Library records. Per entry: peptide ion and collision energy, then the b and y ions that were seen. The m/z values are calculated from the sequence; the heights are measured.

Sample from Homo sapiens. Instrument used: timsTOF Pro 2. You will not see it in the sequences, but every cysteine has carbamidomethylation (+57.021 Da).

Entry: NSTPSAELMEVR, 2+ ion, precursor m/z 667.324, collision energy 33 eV
1031.519  1.00 [y9]
403.230  0.45 [y3]
847.434  0.32 [y7]
1132.567  0.29 [y10]
934.466  0.28 [y8]
202.082  0.27 [b2]
487.215  0.27 [b5]
776.397  0.27 [y6]
800.378  0.25 [b8]
687.294  0.24 [b7]
558.252  0.23 [b6]
647.354  0.23 [y5]
274.187  0.23 [y2]
303.130  0.22 [b3]
534.270  0.12 [y4]
931.419  0.10 [b9]

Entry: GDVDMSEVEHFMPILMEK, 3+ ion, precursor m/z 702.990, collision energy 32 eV
795.389  1.00 [y13++]
918.422  0.92 [y15++]
860.909  0.73 [y14++]
751.873  0.49 [y12++]
518.192  0.48 [b5]
573.296  0.48 [y9++]
605.224  0.44 [b6]
276.155  0.42 [y2]
687.351  0.37 [y11++]
737.802  0.29 [b13++]
1145.585  0.28 [y9]
962.377  0.27 [b9]
520.280  0.27 [y4]
734.266  0.25 [b7]
365.712  0.25 [y6++]
1008.526  0.23 [y8]
967.957  0.22 [y16++]
637.817  0.21 [y10++]
730.417  0.20 [y6]
387.151  0.15 [b4]
833.335  0.13 [b8]
861.457  0.06 [y7]

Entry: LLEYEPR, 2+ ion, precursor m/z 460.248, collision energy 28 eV
693.320  1.00 [y5]
564.278  0.60 [y4]
806.404  0.34 [y6]
272.172  0.29 [y2]
227.175  0.12 [b2]
401.214  0.12 [y3]
519.281  0.07 [b4]

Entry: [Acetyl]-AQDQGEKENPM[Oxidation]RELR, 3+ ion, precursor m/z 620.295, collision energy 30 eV
809.386  1.00 [y13++]
873.415  0.90 [y14++]
242.114  0.80 [b2]
409.221  0.77 [y6++]
466.243  0.77 [y7++]
751.873  0.65 [y12++]
573.347  0.44 [y4]
671.263  0.44 [b6]
786.341  0.43 [b13++]
542.221  0.36 [b5]
530.764  0.33 [y8++]
485.199  0.32 [b4]
288.203  0.30 [y2]
659.333  0.24 [y10++]
687.843  0.23 [y11++]
594.811  0.09 [y9++]

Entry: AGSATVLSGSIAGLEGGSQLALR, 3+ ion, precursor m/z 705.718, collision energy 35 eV
801.458  1.00 [y8]
287.135  0.54 [b4]
586.325  0.52 [y12++]
930.500  0.51 [y9]
522.296  0.49 [y10++]
831.421  0.37 [b10]
744.436  0.33 [y7]
1072.563  0.33 [b13]
1043.584  0.31 [y10]
1100.606  0.30 [y11]
1185.647  0.29 [b14]
472.324  0.28 [y4]
600.335  0.28 [b7]
388.183  0.27 [b5]
600.383  0.24 [y5]
864.486  0.23 [y18++]
714.894  0.22 [y15++]
487.251  0.20 [b6]
687.415  0.17 [y6]
1171.643  0.15 [y12]
1022.555  0.13 [y22++]
1628.897  0.07 [y17]
687.367  0.06 [b8]

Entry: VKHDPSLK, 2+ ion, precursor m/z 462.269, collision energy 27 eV
696.367  1.00 [y6]
559.309  0.38 [y5]
444.282  0.24 [y4]
347.229  0.23 [y3]
480.257  0.23 [b4]
777.425  0.22 [b7]
664.341  0.19 [b6]
824.462  0.18 [y7]
365.230  0.16 [b3]